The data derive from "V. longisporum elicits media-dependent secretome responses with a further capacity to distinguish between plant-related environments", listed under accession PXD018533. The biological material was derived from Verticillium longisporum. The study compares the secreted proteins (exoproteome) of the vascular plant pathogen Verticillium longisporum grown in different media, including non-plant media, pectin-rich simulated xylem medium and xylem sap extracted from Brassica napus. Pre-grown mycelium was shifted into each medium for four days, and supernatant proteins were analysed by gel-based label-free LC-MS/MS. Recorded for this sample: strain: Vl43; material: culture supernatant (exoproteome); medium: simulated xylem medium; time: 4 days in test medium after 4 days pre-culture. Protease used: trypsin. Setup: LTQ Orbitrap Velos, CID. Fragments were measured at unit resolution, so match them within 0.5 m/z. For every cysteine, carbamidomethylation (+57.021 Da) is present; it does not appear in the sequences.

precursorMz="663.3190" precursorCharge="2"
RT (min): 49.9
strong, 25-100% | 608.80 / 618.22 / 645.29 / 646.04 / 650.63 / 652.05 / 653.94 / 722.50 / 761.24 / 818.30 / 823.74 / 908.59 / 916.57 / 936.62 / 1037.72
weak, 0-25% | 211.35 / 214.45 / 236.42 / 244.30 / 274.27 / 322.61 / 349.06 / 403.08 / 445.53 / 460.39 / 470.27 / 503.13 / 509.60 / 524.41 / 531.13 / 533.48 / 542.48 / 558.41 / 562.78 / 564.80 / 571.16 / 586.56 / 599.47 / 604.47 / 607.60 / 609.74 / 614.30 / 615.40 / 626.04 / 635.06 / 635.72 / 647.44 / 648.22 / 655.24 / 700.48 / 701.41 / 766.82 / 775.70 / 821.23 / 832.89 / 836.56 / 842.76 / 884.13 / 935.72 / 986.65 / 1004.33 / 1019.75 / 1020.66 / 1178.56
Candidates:
1. GACTLTN[Deamidated]VWFR (fairly high, 95%)
Elemental formula: C59H88N16O17S
Calculated monoisotopic mass: 1324.6234 Da
Share of listed intensity explained: 25%
Backbone bonds with an ion: 8 of 10
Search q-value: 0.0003
Precursor neutral mass: 1324.623 Da
Residues the ladder does not order: W9-R11
Ions assigned: [(653.94, "prec-H2O²⁺"), (722.50, "y5"), (823.74, "y6"), (1037.72, "y8"), (818.30, "b8"), (936.62, "y7"), (1020.66, "y8-NH3"), (607.60, "y4"), (599.47, "y9²⁺"), (986.65, "b9-H2O"), (604.47, "b6"), (635.06, "y10²⁺")]